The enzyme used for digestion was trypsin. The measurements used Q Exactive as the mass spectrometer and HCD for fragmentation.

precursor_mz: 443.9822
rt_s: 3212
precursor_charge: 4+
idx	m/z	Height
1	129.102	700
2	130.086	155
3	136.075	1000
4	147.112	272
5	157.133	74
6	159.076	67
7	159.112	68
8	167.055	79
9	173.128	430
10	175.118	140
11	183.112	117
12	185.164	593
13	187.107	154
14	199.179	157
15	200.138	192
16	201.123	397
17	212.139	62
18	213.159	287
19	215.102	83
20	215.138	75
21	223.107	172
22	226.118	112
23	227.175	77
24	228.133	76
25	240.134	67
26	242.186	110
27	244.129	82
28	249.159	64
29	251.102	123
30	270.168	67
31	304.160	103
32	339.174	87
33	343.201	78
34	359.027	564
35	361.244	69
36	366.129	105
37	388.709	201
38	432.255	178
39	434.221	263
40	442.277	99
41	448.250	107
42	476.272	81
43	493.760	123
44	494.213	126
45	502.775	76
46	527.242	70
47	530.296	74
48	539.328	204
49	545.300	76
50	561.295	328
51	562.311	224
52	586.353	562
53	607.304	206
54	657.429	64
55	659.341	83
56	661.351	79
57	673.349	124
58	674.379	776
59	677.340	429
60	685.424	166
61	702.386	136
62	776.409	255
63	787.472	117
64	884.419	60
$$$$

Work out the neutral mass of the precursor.
It is 1771.900 Da, since (m/z − 1.00728) × 4 gives that value.

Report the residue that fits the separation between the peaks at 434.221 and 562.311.
The match is lysine (K): gap 128.090, residue mass 128.095.

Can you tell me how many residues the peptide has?
15 residues in total.

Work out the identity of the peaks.
147.112 = y_1 | 434.221 = y_4 | 562.311 = y_5 | 677.340 = y_6 | 339.174 = y_6(2+) | 776.409 = y_7 | 388.709 = y_7(2+) | 242.186 = b_2 | 607.304 = b_5 | 304.160 = b_5(2+) | 884.419 = b_7 | 129.102 = y_1-H2O | 130.086 = y_1-NH3 | 493.760 = y_9-NH3(2+) | 366.129 = int SYD | 136.075 = imm(Y)

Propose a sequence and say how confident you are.
LKSYDYNLVDKSAEK
Conf.: 99%

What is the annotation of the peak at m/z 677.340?
It is y_6 at m/z 677.340: the last 6 residues (DKSAEK), charge 1+.

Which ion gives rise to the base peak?
mz=136.075; ion=imm(Y); description=the immonium ion of tyrosine

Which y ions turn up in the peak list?
y1, y4, y5, y6 and y7.